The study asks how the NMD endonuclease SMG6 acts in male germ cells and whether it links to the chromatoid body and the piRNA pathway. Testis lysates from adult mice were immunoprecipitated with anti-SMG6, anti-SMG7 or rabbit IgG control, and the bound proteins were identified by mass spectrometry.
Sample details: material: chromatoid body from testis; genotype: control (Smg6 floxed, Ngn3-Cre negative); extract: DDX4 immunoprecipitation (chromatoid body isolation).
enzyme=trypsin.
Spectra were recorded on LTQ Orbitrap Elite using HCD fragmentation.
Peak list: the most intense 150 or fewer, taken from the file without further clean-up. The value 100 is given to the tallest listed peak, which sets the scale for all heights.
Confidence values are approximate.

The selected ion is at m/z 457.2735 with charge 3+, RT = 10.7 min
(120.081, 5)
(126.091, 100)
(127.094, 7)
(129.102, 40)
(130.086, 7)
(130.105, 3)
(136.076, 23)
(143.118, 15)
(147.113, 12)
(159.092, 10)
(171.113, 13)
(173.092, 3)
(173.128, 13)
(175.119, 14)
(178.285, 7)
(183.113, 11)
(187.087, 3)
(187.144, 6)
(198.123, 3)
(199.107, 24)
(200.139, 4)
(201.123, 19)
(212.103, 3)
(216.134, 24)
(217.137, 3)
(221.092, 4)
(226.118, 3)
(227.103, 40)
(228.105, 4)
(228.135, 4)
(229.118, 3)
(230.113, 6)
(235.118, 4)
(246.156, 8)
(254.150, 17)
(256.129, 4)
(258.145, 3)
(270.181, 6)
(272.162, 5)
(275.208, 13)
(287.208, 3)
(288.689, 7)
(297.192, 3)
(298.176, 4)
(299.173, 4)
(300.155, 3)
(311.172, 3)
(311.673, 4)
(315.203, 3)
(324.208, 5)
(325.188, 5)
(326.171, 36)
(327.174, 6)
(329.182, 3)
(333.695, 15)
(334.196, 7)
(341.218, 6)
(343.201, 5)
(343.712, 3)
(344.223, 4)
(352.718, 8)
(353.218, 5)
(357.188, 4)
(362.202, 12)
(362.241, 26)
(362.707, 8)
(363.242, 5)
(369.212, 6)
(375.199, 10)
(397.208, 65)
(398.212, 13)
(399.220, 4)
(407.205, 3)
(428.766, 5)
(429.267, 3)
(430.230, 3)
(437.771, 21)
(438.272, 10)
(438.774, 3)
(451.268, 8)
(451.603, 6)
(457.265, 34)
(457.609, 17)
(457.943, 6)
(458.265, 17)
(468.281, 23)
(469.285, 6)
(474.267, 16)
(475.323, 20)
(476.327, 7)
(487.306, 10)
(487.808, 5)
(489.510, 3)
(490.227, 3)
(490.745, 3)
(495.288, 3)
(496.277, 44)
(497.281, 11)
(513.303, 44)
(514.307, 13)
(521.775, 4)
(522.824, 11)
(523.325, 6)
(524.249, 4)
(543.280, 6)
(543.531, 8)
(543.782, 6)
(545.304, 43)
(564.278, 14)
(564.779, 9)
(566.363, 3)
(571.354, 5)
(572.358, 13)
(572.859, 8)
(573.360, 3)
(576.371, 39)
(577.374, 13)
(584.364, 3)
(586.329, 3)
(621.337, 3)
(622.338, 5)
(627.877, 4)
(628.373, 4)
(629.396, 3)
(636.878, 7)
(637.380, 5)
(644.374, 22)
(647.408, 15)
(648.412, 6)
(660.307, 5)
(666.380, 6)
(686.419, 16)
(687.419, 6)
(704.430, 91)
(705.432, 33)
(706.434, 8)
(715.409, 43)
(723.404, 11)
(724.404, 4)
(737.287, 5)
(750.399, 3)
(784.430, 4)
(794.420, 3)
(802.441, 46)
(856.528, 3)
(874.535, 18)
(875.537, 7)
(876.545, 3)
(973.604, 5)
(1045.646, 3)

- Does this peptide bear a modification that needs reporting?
  Yes. Modification(s): acetylation on K6.

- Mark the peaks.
  126.091 = imm(K(ac)-NH3); 704.430 = y7; 397.208 = b4; 496.277 = b5; 227.103 = b2; 129.102 = y1-H2O; 576.371 = y5; 326.171 = b3; 705.432 = y7 isotope; 362.241 = y3; 216.134 = internal-SK; 199.107 = a2; 468.281 = a5; 437.771 = y8^2; 475.323 = y4; 201.123 = internal-IS; 874.535 = y8; 686.419 = y7-H2O; 647.408 = y6; 143.118 = imm(K(ac)); 333.695 = b6^2; 171.113 = internal-VA; 572.358 = y11^2; 577.374 = y5 isotope; 398.212 = b4 isotope; 275.208 = y2; 173.128 = internal-IS-CO; 147.113 = y1; 362.202 = b7^2; 522.824 = y10^2; 183.113 = internal-IS-H2O; 723.404 = b7; 497.281 = b5 isotope; 487.306 = y9^2; 438.272 = y8^2 isotope; 572.859 = y11^2 isotope; 362.707 = b7^2 isotope; 352.718 = y7^2; 451.268 = precursor-H2O^3; 706.434 = y7 2nd isotope; 875.537 = y8 isotope; 288.689 = y5^2; 127.094 = imm(K(ac)-NH3) isotope; 130.086 = y1-NH3; 636.878 = y12^2; 334.196 = b6^2 isotope; 476.327 = y4 isotope; 648.412 = y6 isotope; 270.181 = internal-VK[Acetyl]; 523.325 = y10^2 isotope; 687.419 = y7-H2O isotope; 327.174 = b3 isotope; 369.212 = a4; 230.113 = internal-GAT; 341.218 = internal-AVK[Acetyl]; 666.380 = b6; 469.285 = a5 isotope; 451.603 = precursor-H2O^3 isotope; 973.604 = y9; 637.380 = y12^2 isotope; 363.242 = y3 isotope; 428.766 = y8-H2O^2; 487.808 = y9^2 isotope; 353.218 = y7^2 isotope; 324.208 = y6^2; 628.373 = y12-H2O^2 isotope; 724.404 = b7 isotope; 228.135 = internal-K[Acetyl]G; 228.105 = b2 isotope; 299.173 = internal-K[Acetyl]GA; 627.877 = y12-H2O^2; 399.220 = b4 2nd isotope; 298.176 = a3; 200.139 = internal-K[Acetyl]G-CO; 212.103 = internal-GAT-H2O; 300.155 = internal-EVA; 217.137 = internal-SK isotope; 229.118 = internal-EV; 343.712 = y7-H2O^2; 856.528 = y8-H2O; 315.203 = y6-H2O^2; 876.545 = y8 2nd isotope; 198.123 = internal-SK-H2O; 173.092 = internal-AT; 429.267 = y8-H2O^2 isotope; 629.396 = y6-H2O; 573.360 = y11^2 2nd isotope; 438.774 = y8^2 2nd isotope; 130.105 = y1-H2O isotope

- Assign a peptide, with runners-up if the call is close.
  PEVAVK[Acetyl]GATISKK
Est. probability: 99%

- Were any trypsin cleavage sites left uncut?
  1 missed, following K12.

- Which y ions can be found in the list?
  y1, y2, y3, y4, y5, y6, y7, y8, y9, y10, y11 and y12.

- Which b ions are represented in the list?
  b2, b3, b4, b5, b6 and b7.

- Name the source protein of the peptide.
  Histone H2B type 1-A (H2bc1, P70696), residues 2 to 14.